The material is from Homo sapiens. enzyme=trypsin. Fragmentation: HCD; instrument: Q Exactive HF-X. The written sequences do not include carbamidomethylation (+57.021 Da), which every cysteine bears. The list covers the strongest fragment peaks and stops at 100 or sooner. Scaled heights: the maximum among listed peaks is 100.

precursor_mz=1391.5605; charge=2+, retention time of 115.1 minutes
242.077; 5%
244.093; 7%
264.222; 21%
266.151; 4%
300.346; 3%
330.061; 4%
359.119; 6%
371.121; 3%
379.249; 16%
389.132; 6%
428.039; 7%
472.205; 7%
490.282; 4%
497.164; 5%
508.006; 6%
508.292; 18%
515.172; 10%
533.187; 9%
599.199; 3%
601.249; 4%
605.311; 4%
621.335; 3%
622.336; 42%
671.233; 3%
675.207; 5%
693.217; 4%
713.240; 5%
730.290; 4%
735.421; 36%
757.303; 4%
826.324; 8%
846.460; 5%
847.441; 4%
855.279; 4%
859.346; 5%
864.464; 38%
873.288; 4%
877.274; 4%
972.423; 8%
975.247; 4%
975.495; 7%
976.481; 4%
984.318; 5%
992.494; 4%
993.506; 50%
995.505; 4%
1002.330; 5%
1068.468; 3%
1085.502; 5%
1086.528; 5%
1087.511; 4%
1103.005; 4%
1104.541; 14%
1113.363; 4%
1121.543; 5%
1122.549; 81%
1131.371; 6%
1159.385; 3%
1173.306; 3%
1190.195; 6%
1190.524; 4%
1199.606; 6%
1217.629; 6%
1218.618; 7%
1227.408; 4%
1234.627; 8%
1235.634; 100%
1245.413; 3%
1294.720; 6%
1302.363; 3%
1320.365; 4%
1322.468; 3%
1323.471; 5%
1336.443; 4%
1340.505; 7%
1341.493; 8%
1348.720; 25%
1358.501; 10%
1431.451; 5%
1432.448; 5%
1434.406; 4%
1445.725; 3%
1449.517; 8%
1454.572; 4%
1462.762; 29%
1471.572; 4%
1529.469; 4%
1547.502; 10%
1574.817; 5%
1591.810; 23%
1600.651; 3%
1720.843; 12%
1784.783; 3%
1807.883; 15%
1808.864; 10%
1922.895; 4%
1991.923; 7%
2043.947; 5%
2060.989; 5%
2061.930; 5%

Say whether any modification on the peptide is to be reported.
Yes, namely phosphorylation on S8 and a SILAC label on K24.

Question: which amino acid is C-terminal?
Lysine (K)

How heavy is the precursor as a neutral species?
In daltons, 2781.106, from (m/z − 1.00728) × 2.

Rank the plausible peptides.
1. DSGEGSCS(+79.97)DSEENILEEELNEDIK(+4.03) [0.95]

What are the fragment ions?
242.077 [b3-H2O]; 244.093 [EN internal]; 264.222 [y2]; 359.119 [NED internal]; 371.121 [b4-H2O]; 379.249 [y3]; 389.132 [b4]; 472.205 [LNED internal]; 490.282 [y4-H2O]; 508.292 [y4]; 515.172 [b6-H2O]; 533.187 [b6]; 605.311 [y5-NH3]; 622.336 [y5]; 675.207 [b7-H2O]; 693.217 [b7]; 735.421 [y6]; 846.460 [y7-H2O]; 847.441 [y7-NH3]; 864.464 [y7]; 877.274 [b9-H3PO4]; 975.247 [b9]; 975.495 [y8-H2O]; 976.481 [y8-NH3]; 993.506 [y8]; 1104.541 [y9-H2O]; 1122.549 [y9]; 1173.306 [b11-H2O]; 1217.629 [y10-H2O]; 1218.618 [y10-NH3]; 1235.634 [y10]; 1320.365 [b12]; 1348.720 [y11]; 1434.406 [b13]; 1445.725 [y12-NH3]; 1449.517 [b14-H3PO4]; 1462.762 [y12]; 1529.469 [b14-H2O]; 1547.502 [b14]; 1591.810 [y13]; 1720.843 [y14]; 1807.883 [y15]; 1922.895 [y16]; 1991.923 [y17-H3PO4]